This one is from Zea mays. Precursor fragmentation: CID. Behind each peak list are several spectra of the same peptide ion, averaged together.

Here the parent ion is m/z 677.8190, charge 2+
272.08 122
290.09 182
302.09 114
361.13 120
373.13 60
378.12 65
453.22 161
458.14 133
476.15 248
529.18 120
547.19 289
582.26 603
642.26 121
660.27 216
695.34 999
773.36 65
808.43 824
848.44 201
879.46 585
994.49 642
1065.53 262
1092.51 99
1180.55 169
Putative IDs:
1) SSDADALIEFMR	0.99
Cleavages seen: 8 of 11
Order not fixed by the main ion series: F10-R12
Ions assigned: 272.08 b3-H2O, 290.09 b3, 302.09 int DAD, 361.13 b4, 373.13 int DADA, 453.22 y3, 458.14 b5-H2O, 476.15 b5, 529.18 b6-H2O, 547.19 b6, 582.26 y4, 642.26 b7-H2O, 660.27 b7, 695.34 y5, 773.36 b8, 808.43 y6, 879.46 y7, 994.49 y8, 1065.53 y9, 1180.55 y10